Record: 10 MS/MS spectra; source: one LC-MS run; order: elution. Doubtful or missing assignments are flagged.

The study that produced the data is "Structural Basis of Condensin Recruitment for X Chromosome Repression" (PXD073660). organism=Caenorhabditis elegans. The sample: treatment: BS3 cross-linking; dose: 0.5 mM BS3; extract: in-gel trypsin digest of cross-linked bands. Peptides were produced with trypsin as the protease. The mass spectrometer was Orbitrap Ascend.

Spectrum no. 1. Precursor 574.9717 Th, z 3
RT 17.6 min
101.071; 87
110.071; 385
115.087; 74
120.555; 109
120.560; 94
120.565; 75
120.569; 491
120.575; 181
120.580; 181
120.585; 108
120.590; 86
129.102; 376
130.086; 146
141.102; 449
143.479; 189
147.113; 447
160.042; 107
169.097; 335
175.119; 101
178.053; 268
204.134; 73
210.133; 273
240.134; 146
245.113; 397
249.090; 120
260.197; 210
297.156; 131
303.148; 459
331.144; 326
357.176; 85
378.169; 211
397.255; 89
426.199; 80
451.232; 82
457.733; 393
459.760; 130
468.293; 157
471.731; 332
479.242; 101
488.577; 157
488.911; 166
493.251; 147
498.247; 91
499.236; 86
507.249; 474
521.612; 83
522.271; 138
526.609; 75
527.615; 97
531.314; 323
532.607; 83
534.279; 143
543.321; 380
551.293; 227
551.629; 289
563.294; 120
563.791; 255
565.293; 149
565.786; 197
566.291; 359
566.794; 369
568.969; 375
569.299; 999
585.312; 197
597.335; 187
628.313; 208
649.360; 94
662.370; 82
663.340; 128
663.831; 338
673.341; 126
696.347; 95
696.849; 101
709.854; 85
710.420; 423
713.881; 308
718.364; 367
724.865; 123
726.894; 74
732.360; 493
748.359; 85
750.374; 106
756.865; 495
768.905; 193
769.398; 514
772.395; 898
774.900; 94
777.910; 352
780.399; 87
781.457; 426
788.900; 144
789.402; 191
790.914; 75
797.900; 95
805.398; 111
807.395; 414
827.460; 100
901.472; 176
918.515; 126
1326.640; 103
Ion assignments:
147.113,y1+ +K
260.197,y2+ +L
397.255,y3+ +H
468.293,y4+ +A
597.335,y5+ +E
710.420,y6+ +L
781.457,y7+ +A
918.515,y8+ +H
459.760,y8++
585.312,y10++ +HN
649.360,y11++ +K
713.881,y12++ +E
777.910,y13++ +Q
169.097,b2+ +[Delta:H(2)C(2)]-AA
297.156,b3+ +Q
426.199,b4+ +E
805.398,b7+ +KHN
471.731,b8++ +H
507.249,b9++ +A
563.791,b10++ +L
628.313,b11++ +E
663.831,b12++ +A
732.360,b13++ +H
788.900,b14++ +L
129.102,y1-H2O+
130.086,y1-NH3+
768.905,y13-H2O++
769.398,y13-NH3++
673.341,b6-H2O+
498.247,b9-H2O++
141.102,a2+
568.969,prec-H2O+++
569.299,prec-NH3+++
451.232,internal HALE
101.071,immonium Q
110.071,immonium H
789.402,b14++ isotope
Putative peptide: [Delta:H(2)C(2)]-AAQEKHNHALEAHLK [0.85]; or something else [0.15]
Mods: an acetaldehyde adduct on the N-terminus | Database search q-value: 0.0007 | Protein match: Chromosome condensation protein dpy-27 (dpy-27, P48996) | Taxon: Caenorhabditis elegans | Measured neutral mass: 1721.893 Da

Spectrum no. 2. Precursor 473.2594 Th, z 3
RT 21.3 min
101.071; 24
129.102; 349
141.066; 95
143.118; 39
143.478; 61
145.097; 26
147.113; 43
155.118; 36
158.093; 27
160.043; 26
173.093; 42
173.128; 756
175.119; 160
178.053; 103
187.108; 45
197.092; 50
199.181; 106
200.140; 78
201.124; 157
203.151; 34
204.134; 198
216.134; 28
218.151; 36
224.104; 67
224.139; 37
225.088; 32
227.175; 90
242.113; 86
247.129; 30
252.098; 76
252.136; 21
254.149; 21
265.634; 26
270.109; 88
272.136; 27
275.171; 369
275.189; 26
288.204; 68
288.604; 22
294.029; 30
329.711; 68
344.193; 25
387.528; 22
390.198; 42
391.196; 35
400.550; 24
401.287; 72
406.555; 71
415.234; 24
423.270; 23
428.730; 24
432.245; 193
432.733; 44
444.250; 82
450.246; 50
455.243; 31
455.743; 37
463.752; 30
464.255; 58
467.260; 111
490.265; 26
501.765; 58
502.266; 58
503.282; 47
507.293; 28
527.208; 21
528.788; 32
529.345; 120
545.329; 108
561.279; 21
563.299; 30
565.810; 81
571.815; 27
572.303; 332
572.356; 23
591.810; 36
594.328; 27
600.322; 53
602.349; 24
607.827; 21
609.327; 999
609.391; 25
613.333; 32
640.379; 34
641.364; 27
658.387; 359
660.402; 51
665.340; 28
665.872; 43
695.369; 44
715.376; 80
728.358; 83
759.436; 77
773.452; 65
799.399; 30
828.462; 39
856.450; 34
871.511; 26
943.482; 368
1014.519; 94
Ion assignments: -
Putative peptide: no peptide assigned
Measured neutral mass: 1416.756 Da

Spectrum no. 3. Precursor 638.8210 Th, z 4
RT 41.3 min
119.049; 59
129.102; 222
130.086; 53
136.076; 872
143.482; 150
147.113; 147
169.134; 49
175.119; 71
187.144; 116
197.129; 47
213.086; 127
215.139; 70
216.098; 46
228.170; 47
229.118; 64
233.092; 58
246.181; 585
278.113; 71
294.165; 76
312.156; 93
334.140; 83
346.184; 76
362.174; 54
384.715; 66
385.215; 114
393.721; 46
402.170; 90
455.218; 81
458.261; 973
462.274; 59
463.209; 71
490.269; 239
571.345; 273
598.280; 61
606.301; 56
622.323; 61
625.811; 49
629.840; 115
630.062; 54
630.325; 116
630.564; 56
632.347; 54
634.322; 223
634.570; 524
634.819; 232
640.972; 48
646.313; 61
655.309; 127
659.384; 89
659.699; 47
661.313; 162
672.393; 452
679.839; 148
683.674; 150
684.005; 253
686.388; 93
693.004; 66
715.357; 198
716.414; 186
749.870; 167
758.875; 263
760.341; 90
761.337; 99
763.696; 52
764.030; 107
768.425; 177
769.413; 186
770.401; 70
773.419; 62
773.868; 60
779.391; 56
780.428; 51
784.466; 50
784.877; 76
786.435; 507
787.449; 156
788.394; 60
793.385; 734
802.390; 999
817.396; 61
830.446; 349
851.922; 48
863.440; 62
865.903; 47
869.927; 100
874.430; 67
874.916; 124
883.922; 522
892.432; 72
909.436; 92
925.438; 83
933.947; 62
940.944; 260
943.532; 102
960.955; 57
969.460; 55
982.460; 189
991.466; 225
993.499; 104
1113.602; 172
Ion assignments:
147.113,y1+ +K
246.181,y2+ +V
458.261,y4+ +PD
571.345,y5+ +L
672.393,y6+ +T
786.435,y7+ +N
393.721,y7++
933.947,y17++
490.269,b4+
294.165,b5++ +P
686.388,b6+ +V
773.419,b7+ +S
622.323,b11++
679.839,b12++ +N[Deamidated]
715.357,b13++ +A
758.875,b14++ +S
802.390,b15++ +S
883.922,b16++ +Y
940.944,b17++ +N
991.466,b18++ +T
661.313,b18+++
129.102,y1-H2O+
130.086,y1-NH3+
228.170,y2-H2O+
768.425,y7-H2O+
769.413,y7-NH3+
384.715,y7-H2O++
646.313,y12-H2O++
817.396,y15-NH3++
925.438,y17-NH3++
749.870,b14-H2O++
793.385,b15-H2O++
874.916,b16-H2O++
982.460,b18-H2O++
462.274,a4+
634.322,prec-H2O++++
634.570,prec-NH3++++
169.134,internal PV-CO
187.144,internal TL-CO
197.129,internal PV
213.086,internal PD
215.139,internal TL
216.098,internal NT
278.113,internal YN
312.156,internal PDV
362.174,internal TM[Oxidation]I
598.280,internal PVSENA
136.076,immonium Y
634.819,prec-NH3++++ isotope
Putative peptide: KTM[Oxidation]IPVSENARN[Deamidated]ASSYNTLPDVK [0.80]; or KTM[Oxidation]IPVSEN[Deamidated]ARNASSYNTLPDVK [0.15]
Protein match: Mitotic chromosome and X-chromosome-associated protein mix-1 (mix-1, Q09591) | Taxon: Caenorhabditis elegans | Measured neutral mass: 2551.255 Da

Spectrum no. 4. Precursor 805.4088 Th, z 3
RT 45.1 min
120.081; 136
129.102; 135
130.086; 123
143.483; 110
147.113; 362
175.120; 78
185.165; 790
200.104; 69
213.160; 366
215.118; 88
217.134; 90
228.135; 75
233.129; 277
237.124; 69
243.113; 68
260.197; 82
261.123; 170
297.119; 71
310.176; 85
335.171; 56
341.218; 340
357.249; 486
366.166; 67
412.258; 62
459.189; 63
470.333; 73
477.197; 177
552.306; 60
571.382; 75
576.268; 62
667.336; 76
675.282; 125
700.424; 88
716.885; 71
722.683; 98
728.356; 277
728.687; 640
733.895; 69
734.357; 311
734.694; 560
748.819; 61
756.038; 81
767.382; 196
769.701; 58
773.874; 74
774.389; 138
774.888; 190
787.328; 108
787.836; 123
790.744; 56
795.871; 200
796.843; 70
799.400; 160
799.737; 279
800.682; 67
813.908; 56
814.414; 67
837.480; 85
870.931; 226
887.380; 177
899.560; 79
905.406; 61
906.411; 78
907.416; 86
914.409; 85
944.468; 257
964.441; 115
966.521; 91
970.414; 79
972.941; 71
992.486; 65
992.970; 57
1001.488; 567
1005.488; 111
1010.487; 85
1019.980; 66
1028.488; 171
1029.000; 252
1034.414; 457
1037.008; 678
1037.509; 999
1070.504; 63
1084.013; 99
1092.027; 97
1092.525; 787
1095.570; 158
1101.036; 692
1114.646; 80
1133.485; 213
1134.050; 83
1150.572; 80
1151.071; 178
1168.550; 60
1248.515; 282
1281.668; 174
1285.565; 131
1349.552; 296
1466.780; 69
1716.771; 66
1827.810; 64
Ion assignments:
147.113,y1+ +K
260.197,y2+ +L
357.249,y3+ +P
470.333,y4+ +L
571.382,y5+ +T
700.424,y6+ +E
837.480,y7+ +H
966.521,y8+ +E
1095.570,y9+ +E
1281.668,y11+ +SV
1037.509,y17++
734.694,y18+++ +Q
1151.071,y19++ +V
213.160,b2+ +IV
341.218,b3+ +Q
412.258,b4+ +A
972.941,b16++
129.102,y1-H2O+
130.086,y1-NH3+
992.970,y16-H2O++
1028.488,y17-H2O++
1092.525,y18-H2O++
185.165,a2+
799.400,prec-H2O+++
799.737,prec-NH3+++
120.081,immonium F
Putative peptide: IVQANFNC[Carbamidomethyl]K[Carboxymethyl]SVEEHETLPLK [0.75]; or something else [0.25]
Measured neutral mass: 2413.205 Da

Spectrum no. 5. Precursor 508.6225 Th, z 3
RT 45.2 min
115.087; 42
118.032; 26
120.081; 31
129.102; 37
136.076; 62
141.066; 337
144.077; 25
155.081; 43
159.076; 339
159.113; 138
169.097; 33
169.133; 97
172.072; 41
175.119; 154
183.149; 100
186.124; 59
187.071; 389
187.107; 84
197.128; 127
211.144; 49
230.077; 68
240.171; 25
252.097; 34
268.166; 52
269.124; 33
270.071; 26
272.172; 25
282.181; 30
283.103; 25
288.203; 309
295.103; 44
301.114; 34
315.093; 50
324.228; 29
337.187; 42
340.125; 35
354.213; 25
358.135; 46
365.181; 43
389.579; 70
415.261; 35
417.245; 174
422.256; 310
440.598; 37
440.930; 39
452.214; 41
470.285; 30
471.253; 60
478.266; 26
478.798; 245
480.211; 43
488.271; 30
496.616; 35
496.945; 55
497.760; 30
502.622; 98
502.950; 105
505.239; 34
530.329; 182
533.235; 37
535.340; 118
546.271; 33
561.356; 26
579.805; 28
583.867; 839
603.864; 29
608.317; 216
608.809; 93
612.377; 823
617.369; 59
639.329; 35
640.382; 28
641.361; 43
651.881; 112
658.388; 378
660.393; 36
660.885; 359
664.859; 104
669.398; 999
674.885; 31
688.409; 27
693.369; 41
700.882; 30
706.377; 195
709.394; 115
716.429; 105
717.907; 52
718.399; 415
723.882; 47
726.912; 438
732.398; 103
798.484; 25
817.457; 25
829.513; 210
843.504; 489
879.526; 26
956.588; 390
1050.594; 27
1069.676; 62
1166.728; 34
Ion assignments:
175.119,y1+ +R
288.203,y2+ +I
417.245,y3+ +E
530.329,y4+ +L
658.388,y5+ +Q
843.504,y6+ +K[Carbamidomethyl]
422.256,y6++
956.588,y7+ +I
478.798,y7++
1069.676,y8+ +I
535.340,y8++
1166.728,y9+ +P
583.867,y9++
612.377,y10++ +G
669.398,y11++ +N
726.912,y12++ +D
187.071,b2+ +AD
301.114,b3+ +N
358.135,b4+ +G
640.382,y5-H2O+
641.361,y5-NH3+
470.285,y7-NH3++
603.864,y10-NH3++
660.393,y11-H2O++
660.885,y11-NH3++
717.907,y12-H2O++
718.399,y12-NH3++
283.103,b3-H2O+
340.125,b4-H2O+
159.076,a2+
502.622,prec-H2O+++
502.950,prec-NH3+++
144.077,internal NG-CO
155.081,internal GP
172.072,internal NG
183.149,internal PI-CO
211.144,internal PI
230.077,internal DN
268.166,internal GPI
269.124,internal NGP
324.228,internal PII
Putative peptide: ADNGPIIK[Carbamidomethyl]QLEIR [0.90]
Mods: carbamidomethylation on K8 | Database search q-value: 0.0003 | Protein match: Chromosome condensation protein dpy-27 (dpy-27, P48996) | Taxon: Caenorhabditis elegans | Measured neutral mass: 1522.846 Da

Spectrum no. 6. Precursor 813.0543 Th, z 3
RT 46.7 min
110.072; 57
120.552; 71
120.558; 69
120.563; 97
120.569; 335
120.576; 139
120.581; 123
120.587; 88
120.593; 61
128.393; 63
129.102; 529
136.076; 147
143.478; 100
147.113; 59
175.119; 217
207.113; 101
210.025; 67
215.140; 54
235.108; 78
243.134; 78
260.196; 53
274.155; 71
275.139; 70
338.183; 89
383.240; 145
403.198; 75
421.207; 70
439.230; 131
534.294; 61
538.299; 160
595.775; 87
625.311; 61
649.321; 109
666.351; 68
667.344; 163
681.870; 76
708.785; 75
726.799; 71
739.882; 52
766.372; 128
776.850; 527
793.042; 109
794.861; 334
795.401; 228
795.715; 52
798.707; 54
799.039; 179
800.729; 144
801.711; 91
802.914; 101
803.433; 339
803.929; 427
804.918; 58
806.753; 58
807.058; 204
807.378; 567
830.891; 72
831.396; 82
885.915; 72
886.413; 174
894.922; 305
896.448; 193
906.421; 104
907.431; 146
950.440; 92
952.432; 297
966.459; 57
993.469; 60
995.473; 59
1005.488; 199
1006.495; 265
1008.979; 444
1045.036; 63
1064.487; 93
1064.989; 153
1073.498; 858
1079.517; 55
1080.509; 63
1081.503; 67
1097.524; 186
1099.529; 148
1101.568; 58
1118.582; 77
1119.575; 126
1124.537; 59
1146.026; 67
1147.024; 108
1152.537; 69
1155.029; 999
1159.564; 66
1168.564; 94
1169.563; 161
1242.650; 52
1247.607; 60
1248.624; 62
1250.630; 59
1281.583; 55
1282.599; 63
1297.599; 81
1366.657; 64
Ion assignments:
175.119,y1+ +R
338.183,y2+ +Y
439.230,y3+ +T
538.299,y4+ +V
667.344,y5+ +E
795.401,y6+ +Q
896.448,y7+ +T
1097.524,y9+ +SN
1168.564,y10+ +A
766.372,y13++ +VIE[Cation:Na]
830.891,y14++ +E
894.922,y15++ +Q
952.432,y16++ +D
1008.979,y17++ +L
1073.498,y18++ +E
1155.029,y19++ +Y
421.207,b3+ +KYE
534.294,b4+ +L
649.321,b5+ +D
906.421,b7+ +QE
1005.488,b8+ +V
1118.582,b9+ +I
885.915,b15++
950.440,b16++ +E
993.469,y8-NH3+
1079.517,y9-H2O+
1080.509,y9-NH3+
886.413,y15-NH3++
1064.487,y18-H2O++
1064.989,y18-NH3++
1146.026,y19-H2O++
274.155,b2-H2O+
275.139,b2-NH3+
403.198,b3-H2O+
807.058,prec-H2O+++
807.378,prec-NH3+++
215.140,internal EL-CO
243.134,internal EL
136.076,immonium Y
831.396,y14++ isotope
1081.503,y9-NH3+ isotope
Putative peptide: KYELDQEVIEASNTQEVTYR plus a sodium ion in place of a proton (+21.982 Da), site not determined [0.90]
Protein match: Chromosome condensation protein dpy-27 (dpy-27, P48996) | Taxon: Caenorhabditis elegans | Measured neutral mass: 2436.141 Da

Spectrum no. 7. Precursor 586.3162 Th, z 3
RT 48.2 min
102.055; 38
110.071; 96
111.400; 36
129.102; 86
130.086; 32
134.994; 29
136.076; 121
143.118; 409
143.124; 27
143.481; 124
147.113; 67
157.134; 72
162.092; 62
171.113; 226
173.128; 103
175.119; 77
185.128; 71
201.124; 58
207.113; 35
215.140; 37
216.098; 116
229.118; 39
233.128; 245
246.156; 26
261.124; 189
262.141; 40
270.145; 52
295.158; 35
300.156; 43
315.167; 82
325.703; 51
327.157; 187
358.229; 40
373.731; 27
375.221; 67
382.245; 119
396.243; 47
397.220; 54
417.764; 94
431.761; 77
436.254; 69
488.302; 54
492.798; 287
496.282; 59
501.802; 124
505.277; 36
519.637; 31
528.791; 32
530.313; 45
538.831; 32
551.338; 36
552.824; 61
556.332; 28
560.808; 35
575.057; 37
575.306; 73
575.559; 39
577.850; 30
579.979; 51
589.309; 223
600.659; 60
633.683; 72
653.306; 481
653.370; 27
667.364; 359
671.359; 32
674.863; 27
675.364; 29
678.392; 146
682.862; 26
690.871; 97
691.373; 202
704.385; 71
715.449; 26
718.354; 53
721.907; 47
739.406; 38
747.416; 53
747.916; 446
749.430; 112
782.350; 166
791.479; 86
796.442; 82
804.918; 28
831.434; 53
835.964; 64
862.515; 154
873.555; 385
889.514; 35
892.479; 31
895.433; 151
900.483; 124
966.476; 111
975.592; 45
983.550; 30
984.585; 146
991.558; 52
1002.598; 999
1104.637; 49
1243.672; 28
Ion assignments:
175.119,y1+ +R
246.156,y2+ +A
653.306,y5+ +PM[Oxidation]Y
327.157,y5++
782.350,y6+ +E
895.433,y7+ +L
966.476,y8+ +A
397.220,b4+
678.392,b7+ +PAL
791.479,b8+ +I
396.243,b8++
862.515,b9+ +A
431.761,b9++
975.592,b10+ +L
488.302,b10++
1104.637,b11+ +E
552.824,b11++
674.863,b13++ +PM[Oxidation]
589.309,y5-CH4SO+
295.158,y5-CH4SO++
718.354,y6-CH4SO+
831.434,y7-CH4SO+
102.055,immonium E
136.076,immonium Y
675.364,b13++ isotope
Putative peptide: PGNKPALIALEPM[Oxidation]YAR [0.98]
Mods: oxidation on M13 | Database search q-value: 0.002 | Protein match: Mitotic chromosome and X-chromosome-associated protein mix-1 (mix-1, Q09591) | Taxon: Caenorhabditis elegans | Measured neutral mass: 1755.927 Da | Termini: one end was not made by the enzyme

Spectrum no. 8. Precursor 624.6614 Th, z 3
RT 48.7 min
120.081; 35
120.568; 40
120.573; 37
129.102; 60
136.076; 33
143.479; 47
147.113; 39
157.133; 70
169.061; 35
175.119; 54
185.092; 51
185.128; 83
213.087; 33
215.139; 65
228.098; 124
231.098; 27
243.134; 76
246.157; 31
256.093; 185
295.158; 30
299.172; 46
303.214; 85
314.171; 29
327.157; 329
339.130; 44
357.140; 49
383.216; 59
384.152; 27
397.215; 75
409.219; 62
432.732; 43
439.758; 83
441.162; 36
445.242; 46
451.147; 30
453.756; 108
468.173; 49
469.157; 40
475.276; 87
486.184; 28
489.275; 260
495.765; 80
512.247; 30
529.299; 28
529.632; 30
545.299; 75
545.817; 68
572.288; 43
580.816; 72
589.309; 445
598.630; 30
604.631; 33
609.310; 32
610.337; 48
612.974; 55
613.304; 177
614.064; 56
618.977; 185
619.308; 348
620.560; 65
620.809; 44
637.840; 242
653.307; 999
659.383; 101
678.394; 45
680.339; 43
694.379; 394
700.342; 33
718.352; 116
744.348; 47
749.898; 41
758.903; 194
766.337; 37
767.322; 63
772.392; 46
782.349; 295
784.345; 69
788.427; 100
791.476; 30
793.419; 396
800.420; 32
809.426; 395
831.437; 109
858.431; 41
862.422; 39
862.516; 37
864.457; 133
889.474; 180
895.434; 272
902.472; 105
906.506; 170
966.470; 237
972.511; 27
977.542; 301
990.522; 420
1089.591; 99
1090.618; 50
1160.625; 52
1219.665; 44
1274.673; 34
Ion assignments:
175.119,y1+ +R
246.157,y2+ +A
409.219,y3+ +Y
653.307,y5+ +PM[Oxidation]
327.157,y5++
782.349,y6+ +E
895.434,y7+ +L
966.470,y8+ +A
213.087,b2+ +DP
384.152,b4+ +GN
512.247,b5+ +K
680.339,b7+ +PA
793.419,b8+ +L
397.215,b8++
906.506,b9+ +I
453.756,b9++
977.542,b10+ +A
489.275,b10++
1090.618,b11+ +L
545.817,b11++
1219.665,b12+ +E
610.337,b12++
589.309,y5-CH4SO+
295.158,y5-CH4SO++
718.352,y6-CH4SO+
831.437,y7-CH4SO+
902.472,y8-CH4SO+
889.474,b9-NH3+
445.242,b9-NH3++
185.092,a2+
157.133,internal AL-CO
185.128,internal AL
215.139,internal LE-CO
243.134,internal LE
314.171,internal ALE
136.076,immonium Y
Putative peptide: DPGNKPALIALEPM[Oxidation]YAR [0.98]
Mods: oxidation on M14 | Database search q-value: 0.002 | Protein match: Mitotic chromosome and X-chromosome-associated protein mix-1 (mix-1, Q09591) | Taxon: Caenorhabditis elegans | Measured neutral mass: 1870.962 Da | Termini: one end was not made by the enzyme

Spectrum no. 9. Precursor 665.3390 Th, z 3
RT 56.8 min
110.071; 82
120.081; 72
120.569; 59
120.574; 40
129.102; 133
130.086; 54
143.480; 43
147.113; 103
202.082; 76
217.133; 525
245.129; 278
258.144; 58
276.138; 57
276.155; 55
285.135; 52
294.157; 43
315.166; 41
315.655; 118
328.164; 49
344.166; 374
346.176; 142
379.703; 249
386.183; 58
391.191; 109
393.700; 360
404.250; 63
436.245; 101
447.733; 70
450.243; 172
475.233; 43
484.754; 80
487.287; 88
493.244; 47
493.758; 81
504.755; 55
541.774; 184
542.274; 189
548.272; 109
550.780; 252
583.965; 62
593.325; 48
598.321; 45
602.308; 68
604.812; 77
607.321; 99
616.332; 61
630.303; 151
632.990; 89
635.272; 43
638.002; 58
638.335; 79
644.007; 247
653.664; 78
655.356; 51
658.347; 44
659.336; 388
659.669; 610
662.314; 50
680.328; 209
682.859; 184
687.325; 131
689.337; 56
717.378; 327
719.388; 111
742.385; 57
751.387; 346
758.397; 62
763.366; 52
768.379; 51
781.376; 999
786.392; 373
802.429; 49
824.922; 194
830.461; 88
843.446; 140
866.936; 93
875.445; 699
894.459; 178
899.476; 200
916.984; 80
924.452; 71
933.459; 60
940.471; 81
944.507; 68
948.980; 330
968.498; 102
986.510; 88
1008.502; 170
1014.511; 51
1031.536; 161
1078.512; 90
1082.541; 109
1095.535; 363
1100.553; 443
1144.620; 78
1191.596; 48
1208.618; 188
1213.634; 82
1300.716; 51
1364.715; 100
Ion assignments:
147.113,y1+ +K
276.155,y2+ +E
404.250,y3+ +K
680.328,y5+ +EM[Oxidation]
781.376,y6+ +T
391.191,y6++
894.459,y7+ +I
447.733,y7++
1008.502,y8+ +N
504.755,y8++
1095.535,y9+ +S
548.272,y9++
1208.618,y10+ +I
604.812,y10++
1364.715,y12+ +GV
682.859,y12++
751.387,y13++ +H
824.922,y14++ +F
875.445,y15++ +T
583.965,y15+++
948.980,y16++ +F
632.990,y16+++
245.129,b2+ +PF
346.176,b3+ +T
493.244,b4+ +F
630.303,b5+ +H
315.655,b5++
687.325,b6+ +G
344.166,b6++
786.392,b7+ +V
393.700,b7++
899.476,b8+ +I
450.243,b8++
986.510,b9+ +S
493.758,b9++
1100.553,b10+ +N
550.780,b10++
1213.634,b11+ +I
607.321,b11++
924.452,b16++
129.102,y1-H2O+
130.086,y1-NH3+
258.144,y2-H2O+
487.287,y4-CH4SO+
616.332,y5-CH4SO+
662.314,y5-H2O+
717.378,y6-CH4SO+
763.366,y6-H2O+
830.461,y7-CH4SO+
944.507,y8-CH4SO+
1031.536,y9-CH4SO+
1078.512,y9-NH3+
1144.620,y10-CH4SO+
1191.596,y10-NH3+
1300.716,y12-CH4SO+
719.388,y13-CH4SO++
742.385,y13-H2O++
843.446,y15-CH4SO++
866.936,y15-NH3++
916.984,y16-CH4SO++
940.471,y16-NH3++
328.164,b3-H2O+
475.233,b4-H2O+
768.379,b7-H2O+
968.498,b9-H2O+
484.754,b9-H2O++
1082.541,b10-H2O+
541.774,b10-H2O++
598.321,b11-H2O++
217.133,a2+
602.308,a5+
758.397,a7+
644.007,prec-CH4SO+++
659.336,prec-H2O+++
659.669,prec-NH3+++
202.082,internal SN
276.138,internal M[Oxidation]K
285.135,internal FH
294.157,internal HGV
315.166,internal ISN
386.183,internal TFH
110.071,immonium H
120.081,immonium F
542.274,b10-H2O++ isotope
Putative peptide: PFTFHGVISNITEM[Oxidation]KEK [0.99]
Mods: oxidation on M14 | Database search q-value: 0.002 | Protein match: Zinc finger protein sdc-3 (sdc-3, P34706) | Taxon: Caenorhabditis elegans | Measured neutral mass: 1992.995 Da | Termini: one end was not made by the enzyme

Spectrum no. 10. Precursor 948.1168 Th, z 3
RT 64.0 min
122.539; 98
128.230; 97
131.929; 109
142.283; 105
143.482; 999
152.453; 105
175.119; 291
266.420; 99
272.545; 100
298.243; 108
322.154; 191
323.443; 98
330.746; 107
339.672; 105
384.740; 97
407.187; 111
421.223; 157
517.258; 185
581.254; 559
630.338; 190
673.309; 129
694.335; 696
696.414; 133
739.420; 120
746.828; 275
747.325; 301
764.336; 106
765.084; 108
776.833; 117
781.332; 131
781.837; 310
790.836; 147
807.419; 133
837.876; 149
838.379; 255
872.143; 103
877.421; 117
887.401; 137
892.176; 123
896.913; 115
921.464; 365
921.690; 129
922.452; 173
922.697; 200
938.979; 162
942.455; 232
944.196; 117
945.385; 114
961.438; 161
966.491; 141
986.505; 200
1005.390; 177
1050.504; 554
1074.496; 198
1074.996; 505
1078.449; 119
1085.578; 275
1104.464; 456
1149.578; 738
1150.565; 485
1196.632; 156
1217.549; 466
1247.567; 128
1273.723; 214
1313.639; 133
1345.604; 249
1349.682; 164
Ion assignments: -
Putative peptide: unassigned
Measured neutral mass: 2841.329 Da